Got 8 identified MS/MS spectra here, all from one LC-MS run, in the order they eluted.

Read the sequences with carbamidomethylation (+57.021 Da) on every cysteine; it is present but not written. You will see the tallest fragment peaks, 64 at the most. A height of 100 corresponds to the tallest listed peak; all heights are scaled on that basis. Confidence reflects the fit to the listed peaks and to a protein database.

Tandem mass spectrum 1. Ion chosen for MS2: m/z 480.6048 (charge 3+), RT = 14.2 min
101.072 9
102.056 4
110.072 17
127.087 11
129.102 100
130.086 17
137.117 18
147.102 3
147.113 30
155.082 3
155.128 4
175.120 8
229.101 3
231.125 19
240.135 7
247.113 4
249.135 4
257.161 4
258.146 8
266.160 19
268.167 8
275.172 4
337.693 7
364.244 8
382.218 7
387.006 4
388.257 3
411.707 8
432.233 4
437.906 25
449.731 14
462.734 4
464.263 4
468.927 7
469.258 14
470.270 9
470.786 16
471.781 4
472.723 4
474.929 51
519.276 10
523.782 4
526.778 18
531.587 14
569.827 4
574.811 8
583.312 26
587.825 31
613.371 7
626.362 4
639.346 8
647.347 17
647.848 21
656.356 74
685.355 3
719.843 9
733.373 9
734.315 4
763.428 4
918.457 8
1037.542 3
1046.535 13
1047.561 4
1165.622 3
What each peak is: 147.113 -> y1; 275.172 -> y2; 388.257 -> y3; 733.373 -> y6; 918.457 -> y8; 1046.535 -> y9; 523.782 -> y9²⁺; 587.825 -> y10²⁺; 656.356 -> y11²⁺; 437.906 -> y11³⁺; 266.160 -> b2; 526.778 -> b9²⁺; 1165.622 -> b10; 583.312 -> b10²⁺; 647.347 -> b11²⁺; 129.102 -> y1-H2O; 130.086 -> y1-NH3; 257.161 -> y2-H2O; 258.146 -> y2-NH3; 647.848 -> y11-NH3²⁺; 249.135 -> b2-NH3; 574.811 -> b10-NH3²⁺; 474.929 -> p-NH3³⁺; 101.072 -> Q immonium; 102.056 -> E immonium; 110.072 -> H immonium
Proposed peptide: KHKKGQSEEIQK (confident, 99%)
Measured neutral mass: 1438.793 Da

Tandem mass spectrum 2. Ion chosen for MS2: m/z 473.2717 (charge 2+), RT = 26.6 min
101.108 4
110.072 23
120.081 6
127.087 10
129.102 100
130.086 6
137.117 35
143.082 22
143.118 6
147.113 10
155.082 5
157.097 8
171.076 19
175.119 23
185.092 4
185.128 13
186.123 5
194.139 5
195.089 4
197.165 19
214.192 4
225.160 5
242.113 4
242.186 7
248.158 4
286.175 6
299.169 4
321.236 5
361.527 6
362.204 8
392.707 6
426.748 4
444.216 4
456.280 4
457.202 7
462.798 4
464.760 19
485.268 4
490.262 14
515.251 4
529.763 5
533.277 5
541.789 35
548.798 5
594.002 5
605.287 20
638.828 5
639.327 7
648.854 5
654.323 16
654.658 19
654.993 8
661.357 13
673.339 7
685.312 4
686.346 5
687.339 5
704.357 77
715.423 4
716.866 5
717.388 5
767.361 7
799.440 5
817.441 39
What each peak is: 147.113 -> y1; 248.158 -> y2; 362.204 -> y3; 490.262 -> y4; 605.287 -> y5; 704.357 -> y6; 817.441 -> y7; 242.186 -> b2; 456.280 -> b4; 129.102 -> y1-H2O; 130.086 -> y1-NH3; 686.346 -> y6-H2O; 225.160 -> b2-NH3; 101.108 -> a1; 214.192 -> a2; 464.760 -> p-NH3²⁺; 457.202 -> internal VDQN
Proposed peptide: KIVDQNTK (confident, 99%)
Measured neutral mass: 944.529 Da

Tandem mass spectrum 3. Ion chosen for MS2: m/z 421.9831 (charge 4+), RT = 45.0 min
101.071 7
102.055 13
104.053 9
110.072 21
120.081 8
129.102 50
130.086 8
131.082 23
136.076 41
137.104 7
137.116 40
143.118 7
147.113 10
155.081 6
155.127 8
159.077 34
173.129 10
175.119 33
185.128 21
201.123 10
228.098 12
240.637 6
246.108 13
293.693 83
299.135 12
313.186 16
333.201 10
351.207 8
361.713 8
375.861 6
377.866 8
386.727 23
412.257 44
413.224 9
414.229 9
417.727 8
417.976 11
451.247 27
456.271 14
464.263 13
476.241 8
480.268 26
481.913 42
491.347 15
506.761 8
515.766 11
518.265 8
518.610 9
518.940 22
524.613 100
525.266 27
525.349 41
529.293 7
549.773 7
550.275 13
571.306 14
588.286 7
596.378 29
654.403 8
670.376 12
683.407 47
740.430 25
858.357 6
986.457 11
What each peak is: 175.119 -> y1; 293.693 -> y5²⁺; 351.207 -> y6²⁺; 386.727 -> y7²⁺; 451.247 -> y8²⁺; 515.766 -> y9²⁺; 481.913 -> y12³⁺; 524.613 -> y13³⁺; 550.275 -> b9²⁺; 456.271 -> y4-NH3; 506.761 -> y9-H2O²⁺; 417.727 -> p-NH3⁴⁺; 101.071 -> Q immonium; 102.055 -> E immonium; 417.976 -> p-NH3⁴⁺ iso1
Proposed peptide: LKREQEEADIAARR (confident, 99%)
Measured neutral mass: 1683.903 Da

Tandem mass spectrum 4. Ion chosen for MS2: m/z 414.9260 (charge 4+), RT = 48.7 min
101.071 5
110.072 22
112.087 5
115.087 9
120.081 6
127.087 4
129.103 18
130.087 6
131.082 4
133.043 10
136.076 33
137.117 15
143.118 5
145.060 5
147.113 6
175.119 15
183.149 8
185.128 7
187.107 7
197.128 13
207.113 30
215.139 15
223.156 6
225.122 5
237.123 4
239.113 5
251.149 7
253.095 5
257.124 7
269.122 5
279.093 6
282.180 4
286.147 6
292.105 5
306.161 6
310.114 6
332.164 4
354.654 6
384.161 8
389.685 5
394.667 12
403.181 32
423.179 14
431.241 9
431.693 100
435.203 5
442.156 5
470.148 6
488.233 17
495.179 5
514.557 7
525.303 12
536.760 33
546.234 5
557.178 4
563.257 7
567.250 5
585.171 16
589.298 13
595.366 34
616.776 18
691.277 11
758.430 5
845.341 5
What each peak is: 175.119 -> y1; 495.179 -> y3; 354.654 -> y5²⁺; 403.181 -> y6²⁺; 269.122 -> y6³⁺; 431.693 -> y7²⁺; 488.233 -> y8²⁺; 536.760 -> y9²⁺; 616.776 -> y10²⁺; 514.557 -> y13³⁺; 585.171 -> b5; 691.277 -> y5-NH3; 394.667 -> y6-NH3²⁺; 845.341 -> y7-NH3; 423.179 -> y7-NH3²⁺; 145.060 -> a2; 557.178 -> a5; 253.095 -> internal DH; 310.114 -> internal GDH; 470.148 -> internal GDHC; 110.072 -> H immonium; 112.087 -> R-NH3 immonium; 133.043 -> C(cam) immonium
Proposed peptide: N[+0.9840]GDHCPLGPGRCCR (confident, 99%)
Measured neutral mass: 1655.675 Da

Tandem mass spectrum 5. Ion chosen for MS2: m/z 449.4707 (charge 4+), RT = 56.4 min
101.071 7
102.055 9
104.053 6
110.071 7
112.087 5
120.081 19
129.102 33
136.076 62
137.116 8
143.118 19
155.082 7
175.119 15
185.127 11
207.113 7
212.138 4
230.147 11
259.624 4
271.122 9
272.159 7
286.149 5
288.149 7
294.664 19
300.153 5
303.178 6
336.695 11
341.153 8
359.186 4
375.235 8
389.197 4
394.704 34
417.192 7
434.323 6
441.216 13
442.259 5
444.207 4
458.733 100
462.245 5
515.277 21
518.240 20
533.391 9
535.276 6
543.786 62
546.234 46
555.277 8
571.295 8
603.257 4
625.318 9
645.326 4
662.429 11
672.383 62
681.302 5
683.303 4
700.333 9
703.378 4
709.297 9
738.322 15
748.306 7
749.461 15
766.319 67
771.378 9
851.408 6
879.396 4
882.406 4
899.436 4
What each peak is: 175.119 -> y1; 303.178 -> y2; 294.664 -> y4²⁺; 359.186 -> y5²⁺; 394.704 -> y6²⁺; 458.733 -> y7²⁺; 515.277 -> y8²⁺; 543.786 -> y9²⁺; 625.318 -> y10²⁺; 555.277 -> y13³⁺; 288.149 -> b2; 417.192 -> b3; 546.234 -> b4; 709.297 -> b5; 766.319 -> b6; 879.396 -> b7; 286.149 -> y2-NH3; 571.295 -> y4-NH3; 700.333 -> y5-NH3; 771.378 -> y6-NH3; 899.436 -> y7-NH3; 535.276 -> y9-NH3²⁺; 271.122 -> b2-NH3; 748.306 -> b6-H2O; 389.197 -> a3; 518.240 -> a4; 681.302 -> a5; 738.322 -> a6; 851.408 -> a7; 101.071 -> Q immonium; 102.055 -> E immonium; 104.053 -> M immonium; 112.087 -> R-NH3 immonium; 136.076 -> Y immonium
Proposed peptide: MREEYGIQAEERQR (confident, 99%)
Measured neutral mass: 1793.854 Da

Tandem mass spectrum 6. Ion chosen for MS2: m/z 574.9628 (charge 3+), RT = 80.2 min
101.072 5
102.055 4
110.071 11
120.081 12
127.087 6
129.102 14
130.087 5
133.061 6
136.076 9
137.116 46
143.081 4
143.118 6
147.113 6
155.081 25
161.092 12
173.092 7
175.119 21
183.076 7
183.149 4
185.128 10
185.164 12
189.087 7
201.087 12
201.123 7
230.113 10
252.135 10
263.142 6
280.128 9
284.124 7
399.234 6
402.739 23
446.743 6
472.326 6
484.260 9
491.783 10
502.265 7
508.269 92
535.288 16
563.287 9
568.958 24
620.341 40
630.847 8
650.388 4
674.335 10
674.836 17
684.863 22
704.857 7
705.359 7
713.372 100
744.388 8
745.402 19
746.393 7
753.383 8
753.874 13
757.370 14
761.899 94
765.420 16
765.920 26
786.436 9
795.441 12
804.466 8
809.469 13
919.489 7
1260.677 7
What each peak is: 175.119 -> y1; 472.326 -> y4; 535.288 -> y9²⁺; 620.341 -> y11²⁺; 684.863 -> y12²⁺; 713.372 -> y13²⁺; 761.899 -> y14²⁺; 508.269 -> y14³⁺; 201.087 -> b2; 704.857 -> y13-NH3²⁺; 753.383 -> y14-NH3²⁺; 183.076 -> b2-H2O; 280.128 -> b3-H2O; 173.092 -> a2; 568.958 -> p-H2O³⁺; 284.124 -> internal PGE; 102.055 -> E immonium; 110.071 -> H immonium; 705.359 -> y13-NH3²⁺ iso1
Proposed peptide: [+42.0106]-GTPGEGLGRCSHALIR (probable, 90%)
Measured neutral mass: 1721.867 Da

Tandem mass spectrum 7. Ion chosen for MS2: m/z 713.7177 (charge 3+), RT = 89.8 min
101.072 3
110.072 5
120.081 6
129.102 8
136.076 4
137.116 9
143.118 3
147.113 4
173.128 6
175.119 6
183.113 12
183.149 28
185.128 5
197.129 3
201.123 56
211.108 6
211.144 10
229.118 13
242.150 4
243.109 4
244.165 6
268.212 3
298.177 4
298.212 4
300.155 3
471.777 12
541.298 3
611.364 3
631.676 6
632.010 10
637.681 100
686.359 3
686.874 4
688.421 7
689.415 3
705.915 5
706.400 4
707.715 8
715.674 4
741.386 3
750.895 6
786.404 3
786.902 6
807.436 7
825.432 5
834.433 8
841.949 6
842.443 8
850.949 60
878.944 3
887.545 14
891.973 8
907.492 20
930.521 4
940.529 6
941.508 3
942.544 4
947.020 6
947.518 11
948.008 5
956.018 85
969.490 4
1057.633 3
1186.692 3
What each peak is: 147.113 -> y1; 244.165 -> y2; 942.544 -> y8; 471.777 -> y8²⁺; 750.895 -> y13²⁺; 807.436 -> y14²⁺; 850.949 -> y15²⁺; 907.492 -> y16²⁺; 956.018 -> y17²⁺; 637.681 -> y17³⁺; 229.118 -> b2; 129.102 -> y1-H2O; 541.298 -> y5-H2O; 841.949 -> y15-H2O²⁺; 842.443 -> y15-NH3²⁺; 947.020 -> y17-H2O²⁺; 211.108 -> b2-H2O; 201.123 -> a2; 298.177 -> a3; 707.715 -> p-H2O³⁺; 183.149 -> internal PI-CO; 197.129 -> internal VP; 211.144 -> internal PI; 300.155 -> internal AEV; 101.072 -> Q immonium; 947.518 -> y17-H2O²⁺ iso1
Proposed peptide: EVPISLEVSQDRRAEVSPK (confident, 99%)
Measured neutral mass: 2138.131 Da

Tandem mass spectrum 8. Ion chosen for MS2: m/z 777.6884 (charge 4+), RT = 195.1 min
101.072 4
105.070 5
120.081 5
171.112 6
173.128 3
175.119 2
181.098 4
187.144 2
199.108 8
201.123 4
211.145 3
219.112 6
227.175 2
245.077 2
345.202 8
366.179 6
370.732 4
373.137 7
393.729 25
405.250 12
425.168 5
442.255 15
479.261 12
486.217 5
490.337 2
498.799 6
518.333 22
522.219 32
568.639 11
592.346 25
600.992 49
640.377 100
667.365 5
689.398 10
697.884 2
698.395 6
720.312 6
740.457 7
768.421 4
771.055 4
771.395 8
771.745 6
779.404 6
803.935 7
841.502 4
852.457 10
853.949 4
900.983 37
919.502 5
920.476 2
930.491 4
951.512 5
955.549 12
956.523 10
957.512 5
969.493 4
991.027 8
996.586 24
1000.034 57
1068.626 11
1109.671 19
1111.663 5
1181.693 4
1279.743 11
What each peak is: 175.119 -> y1; 1279.743 -> y11; 640.377 -> y11²⁺; 697.884 -> y12²⁺; 803.935 -> y14²⁺; 852.457 -> y15²⁺; 568.639 -> y15³⁺; 900.983 -> y16²⁺; 600.992 -> y16³⁺; 951.512 -> y17²⁺; 1000.034 -> y18²⁺; 366.179 -> b3; 479.261 -> b4; 592.346 -> b5; 689.398 -> b6; 345.202 -> b6²⁺; 393.729 -> b7²⁺; 442.255 -> b8²⁺; 996.586 -> b9; 498.799 -> b9²⁺; 1109.671 -> b10; 991.027 -> y18-H2O²⁺; 201.123 -> a2; 171.112 -> internal PT-CO; 181.098 -> internal PT-H2O; 199.108 -> internal PT; 211.145 -> internal LP; 227.175 -> internal IL; 405.250 -> internal LPPP; 425.168 -> internal PPDD; 518.333 -> internal PPPLI; 522.219 -> internal PPPDD; 101.072 -> Q immonium
Proposed peptide: DLHILPPPLIPTPPPDDPRLSQLLPAER (confident, 99%)
Measured neutral mass: 3106.724 Da

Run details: Biological source: Homo sapiens. Proteome characterization of gland-confined prostate tumors and adjacent non-malignant prostate tissue from formalin-fixed paraffin-embedded radical prostatectomy specimens. Each tissue extract was quantified against a super-SILAC spike-in standard and fractionated by strong anion exchange into six fractions. This part of the dataset holds six tissue samples. Experimental condition: material: FFPE prostate tissue; extract: whole cell protein extract; method: super-SILAC spike-in, SAX fractionation, Q Exactive. Enzyme: trypsin. These are HCD spectra.